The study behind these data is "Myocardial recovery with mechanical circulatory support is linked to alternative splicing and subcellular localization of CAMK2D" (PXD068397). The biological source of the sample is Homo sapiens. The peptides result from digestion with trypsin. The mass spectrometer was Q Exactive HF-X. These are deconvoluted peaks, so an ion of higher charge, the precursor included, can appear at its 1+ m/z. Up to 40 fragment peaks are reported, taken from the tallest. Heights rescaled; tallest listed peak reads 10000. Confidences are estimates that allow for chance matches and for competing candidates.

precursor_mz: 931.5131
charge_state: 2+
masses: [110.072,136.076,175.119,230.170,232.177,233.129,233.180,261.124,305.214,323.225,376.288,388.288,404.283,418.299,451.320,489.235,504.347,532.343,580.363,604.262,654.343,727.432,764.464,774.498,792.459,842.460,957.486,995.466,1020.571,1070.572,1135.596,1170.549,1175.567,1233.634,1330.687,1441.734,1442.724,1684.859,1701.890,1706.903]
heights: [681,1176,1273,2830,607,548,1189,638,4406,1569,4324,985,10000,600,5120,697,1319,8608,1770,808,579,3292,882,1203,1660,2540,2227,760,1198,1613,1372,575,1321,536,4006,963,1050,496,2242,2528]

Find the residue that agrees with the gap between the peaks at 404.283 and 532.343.
The peaks are 128.060 apart, matching glutamine (Q) with residue mass 128.059.

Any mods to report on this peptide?
Yes, a TMTpro tag on the N-terminus, deamidation on Q9 and a TMTpro tag on K10.

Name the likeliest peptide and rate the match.
[TMTpro]-VQPYLDDFQ[Deamidated]K[TMTpro] (99%)

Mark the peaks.
b1+ (404.283); b2+ (532.343); y1+ (451.320); tag ion (305.214); a1+ (376.288); y8+ (1330.687); y3+ (727.432); y4+ (842.460); y5+ (957.486); y2+ (580.363); b4+ (792.459); y6+ (1070.572); b7+ (1135.596); a2+ (504.347); b6+ (1020.571); imm. Y (136.076); a4+ (764.464); int(PYLDD) (604.262); int(PYLD) (489.235); int(PY) (261.124); int(PY-CO) (233.129); y7+ (1233.634)

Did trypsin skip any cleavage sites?
There are none.

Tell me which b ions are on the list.
b1, b2, b4, b6 and b7.

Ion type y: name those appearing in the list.
y1, y2, y3, y4, y5, y6, y7 and y8.

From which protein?
Apolipoprotein A-I (APOA1, P02647), residues 121 to 130.